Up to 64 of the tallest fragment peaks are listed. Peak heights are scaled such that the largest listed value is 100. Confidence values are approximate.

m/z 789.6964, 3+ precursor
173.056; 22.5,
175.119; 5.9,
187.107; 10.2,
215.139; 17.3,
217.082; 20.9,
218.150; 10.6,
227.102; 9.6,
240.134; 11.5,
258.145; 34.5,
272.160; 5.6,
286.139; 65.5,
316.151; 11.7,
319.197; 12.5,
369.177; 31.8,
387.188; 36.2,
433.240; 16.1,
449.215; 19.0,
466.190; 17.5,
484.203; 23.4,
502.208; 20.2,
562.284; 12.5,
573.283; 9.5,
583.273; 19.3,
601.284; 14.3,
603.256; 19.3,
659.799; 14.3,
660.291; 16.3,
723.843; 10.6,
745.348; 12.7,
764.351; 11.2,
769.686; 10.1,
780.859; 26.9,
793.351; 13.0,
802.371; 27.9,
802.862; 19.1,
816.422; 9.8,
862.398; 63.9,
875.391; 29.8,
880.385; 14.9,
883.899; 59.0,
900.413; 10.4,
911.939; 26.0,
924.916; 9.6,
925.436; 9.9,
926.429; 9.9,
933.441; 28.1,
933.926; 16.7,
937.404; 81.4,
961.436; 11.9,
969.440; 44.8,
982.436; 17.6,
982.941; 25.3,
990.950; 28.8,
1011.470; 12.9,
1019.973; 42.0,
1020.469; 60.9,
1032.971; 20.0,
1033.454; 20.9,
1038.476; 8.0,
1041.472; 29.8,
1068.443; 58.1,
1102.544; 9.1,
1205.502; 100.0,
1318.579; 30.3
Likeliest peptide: DGLTDVYNK[Carbamyl]IHMGSC[Carbamidomethyl]AENTAK (0.99)
Modifications: carbamylation on K9 and carbamidomethylation on C15; Elemental formula: C97H155N29O36S2; Share of listed intensity explained: 66%; Cleavages seen: 17 of 20; From protein: Acetyl-CoA acetyltransferase, mitochondrial (ACAT1, P24752); Residues: 182-202; Order not fixed by the main ion series: D1-G2, C15-A16, A20-K21
Peak annotations:
b2	173.056
internal LT	215.139
internal TD	217.082
y2	218.150
a3	258.145
internal GLT	272.160
b3	286.139
internal TDV	316.151
y3	319.197
b4-H2O	369.177
b4	387.188
y4	433.240
internal YNK[Carbamyl]	449.215
b5-H2O	484.203
y5	562.284
b10-NH3++	573.283
b6-H2O	583.273
b6	601.284
y11++	603.256
y12++	659.799
y13++	745.348
b7	764.351
y7	793.351
y14++	802.371
y15-NH3++	875.391
y8	880.385
y15++	883.899
y16-NH3++	924.916
y16++	933.441
y9	937.404
y17-NH3++	982.436
y17-NH3++ 13C	982.941
y17++	990.950
y18-NH3++	1032.971
y18++	1041.472
y10	1068.443
y11	1205.502
y12	1318.579

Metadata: Sampled organism(s): Homo sapiens. Sample details: strain: LoVo. For digestion, trypsin was used. The experiment used HCD for fragmentation.